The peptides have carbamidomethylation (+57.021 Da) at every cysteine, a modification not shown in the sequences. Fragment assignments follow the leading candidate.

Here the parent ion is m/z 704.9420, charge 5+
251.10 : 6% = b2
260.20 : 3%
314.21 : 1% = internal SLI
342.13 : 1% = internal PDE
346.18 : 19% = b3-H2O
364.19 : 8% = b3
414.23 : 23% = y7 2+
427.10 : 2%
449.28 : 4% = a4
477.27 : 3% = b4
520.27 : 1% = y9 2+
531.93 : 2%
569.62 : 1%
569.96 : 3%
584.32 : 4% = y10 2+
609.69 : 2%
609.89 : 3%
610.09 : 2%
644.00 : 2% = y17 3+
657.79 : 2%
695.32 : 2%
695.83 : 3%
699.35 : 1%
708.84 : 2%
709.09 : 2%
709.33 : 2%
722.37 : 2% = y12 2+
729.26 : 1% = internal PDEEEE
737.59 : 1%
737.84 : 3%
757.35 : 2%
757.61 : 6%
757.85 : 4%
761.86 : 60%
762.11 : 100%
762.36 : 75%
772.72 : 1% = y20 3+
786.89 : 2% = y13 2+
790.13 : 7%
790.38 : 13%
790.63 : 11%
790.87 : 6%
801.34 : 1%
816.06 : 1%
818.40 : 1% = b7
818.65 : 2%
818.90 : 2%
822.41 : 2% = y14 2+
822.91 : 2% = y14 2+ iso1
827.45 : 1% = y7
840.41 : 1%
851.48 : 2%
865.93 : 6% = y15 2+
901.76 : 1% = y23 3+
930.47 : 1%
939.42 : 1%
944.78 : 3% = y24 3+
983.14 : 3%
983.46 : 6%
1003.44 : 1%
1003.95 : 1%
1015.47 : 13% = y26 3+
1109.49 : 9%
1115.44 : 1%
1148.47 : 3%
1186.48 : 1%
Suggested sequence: YSLIPDEEEEKEEAKSAEFEKPDPTRNPSR
How sure: near certain
Modified residues: none | Formula: C151H234N40O57 | Calculated monoisotopic mass: 3519.6642 Da | Cleavages seen: 14 of 29 | Source protein: Zinc finger CCHC domain-containing protein 17 (ZCCHC17, Q9NP64) | Neutral mass: 3519.674 Da | Order not shown by the fragments: Y1-S2, P5-D6, K11-E13, A14-K15, F19-E20, P22-D23, P24-R30

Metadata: Taxon: Homo sapiens. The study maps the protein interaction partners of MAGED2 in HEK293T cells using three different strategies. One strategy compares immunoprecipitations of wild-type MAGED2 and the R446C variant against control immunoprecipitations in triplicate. The sample: strain: HEK293T; material: cells. Protein digestion was performed with trypsin. Dissociation method: HCD.